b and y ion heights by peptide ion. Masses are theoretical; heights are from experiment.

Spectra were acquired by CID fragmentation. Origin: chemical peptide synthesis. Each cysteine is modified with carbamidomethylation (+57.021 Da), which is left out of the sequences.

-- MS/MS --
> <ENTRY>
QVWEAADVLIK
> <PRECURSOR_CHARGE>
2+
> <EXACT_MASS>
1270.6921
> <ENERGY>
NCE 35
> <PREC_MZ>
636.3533
mz|Height|label
228.1343|15.5|b2
260.1969|10.8|y2
294.1918|0.1|y5^2
329.7103|0.1|y6^2
365.2289|0.2|y7^2
373.2809|16.8|y3
414.2136|8.1|b3
429.7502|0.3|y8^2
472.3493|22.2|y4
522.7899|61.4|y9^2
543.2562|8.7|b4
572.3240|3.4|y10^2
587.3763|54.5|y5
614.2933|10.7|b5
658.4134|85.0|y6
685.3304|3.7|b6
729.4505|100.0|y7
800.3574|5.0|b7
858.4931|59.1|y8
899.4258|4.6|b8
1012.5098|5.0|b9
1044.5724|96.3|y9
1125.5939|5.7|b10
1143.6409|2.5|y10

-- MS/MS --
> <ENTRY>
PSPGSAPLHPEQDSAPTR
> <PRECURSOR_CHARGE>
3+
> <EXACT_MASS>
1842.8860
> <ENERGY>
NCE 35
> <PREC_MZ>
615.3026
mz|Height|label
175.1190|0.1|y1
185.0921|3.6|b2
187.1133|0.1|y3^2
266.1479|0.2|y5^2
282.1448|0.1|b3
339.1663|0.9|b4
373.2194|0.2|y3
387.6907|0.2|y7^2
422.7192|1.3|b9^2
426.1983|0.7|b5
444.2565|1.1|y4
452.2120|0.3|y8^2
471.2456|0.3|b10^2
497.2354|1.5|b6
500.7383|6.5|y9^2
531.2885|4.6|y5
535.7669|0.5|b11^2
569.2678|1.2|y10^2
594.2882|0.9|b7
599.7962|1.0|b12^2
625.8098|0.4|y11^2
646.3155|0.5|y6
657.3097|4.3|b13^2
674.3362|6.0|y12^2
700.8257|0.8|b14^2
709.8548|2.4|y13^2
736.3442|0.3|b15^2
753.3708|6.1|y14^2
774.3741|1.0|y7
781.8815|8.1|y15^2
784.8706|0.5|b16^2
830.4079|100.0|y16^2
835.3945|0.4|b17^2
844.4312|1.9|b9
873.9239|9.0|y17^2
903.4166|0.3|y8
1000.4694|2.6|y9
1070.5265|0.1|b11
1137.5283|0.3|y10

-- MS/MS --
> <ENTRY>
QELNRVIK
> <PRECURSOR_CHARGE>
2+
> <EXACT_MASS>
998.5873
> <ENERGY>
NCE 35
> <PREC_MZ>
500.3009
mz|Height|label
147.1128|15.8|y1
258.1085|15.7|b2
258.1868|15.7|y4^2
260.1969|18.4|y2
321.1719|1.4|b5^2
359.2653|7.4|y3
370.7061|23.6|b6^2
371.1925|23.6|b3
371.7503|13.8|y6^2
427.2481|92.0|b7^2
436.2716|14.2|y7^2
485.2354|5.8|b4
515.3664|6.4|y4
629.4093|24.6|y5
641.3365|8.0|b5
740.4050|36.5|b6
742.4934|60.8|y6
853.4890|100.0|b7
871.5359|15.0|y7

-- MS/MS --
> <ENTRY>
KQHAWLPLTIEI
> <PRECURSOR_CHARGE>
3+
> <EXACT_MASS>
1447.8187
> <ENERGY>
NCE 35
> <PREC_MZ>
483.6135
mz|Height|label
233.1321|0.3|b4^2
257.1608|0.3|b2
261.1445|18.5|y2
326.1717|0.8|b5^2
374.2286|3.3|y3
382.7137|3.3|b6^2
394.2197|0.7|b3
431.2401|1.5|b7^2
465.2568|5.0|b4
475.2762|3.5|y4
487.7822|2.0|b8^2
538.3060|21.4|b9^2
588.3603|6.3|y5
594.8480|100.0|b10^2
651.3362|2.9|b5
685.4131|1.5|y6
764.4202|1.7|b6
798.4971|0.1|y7
861.4730|0.1|b7
974.5571|0.1|b8
1075.6047|0.2|b9
1188.6888|0.1|b10

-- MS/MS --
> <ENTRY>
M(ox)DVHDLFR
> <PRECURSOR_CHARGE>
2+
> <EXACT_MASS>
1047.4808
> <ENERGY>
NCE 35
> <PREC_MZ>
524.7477
mz|Height|label
175.1190|6.0|y1
250.1021|0.1|b4^2
263.0696|20.5|b2
307.6156|0.1|b5^2
322.1874|13.1|y2
344.1823|28.4|y5^2
362.1380|38.7|b3
364.1576|0.1|b6^2
393.7165|70.7|y6^2
435.2714|40.6|y3
451.2299|6.2|y7^2
499.1969|16.0|b4
550.2984|57.1|y4
614.2239|20.5|b5
687.3573|100.0|y5
727.3079|7.6|b6
786.4257|25.3|y6
874.3763|10.6|b7
901.4526|6.6|y7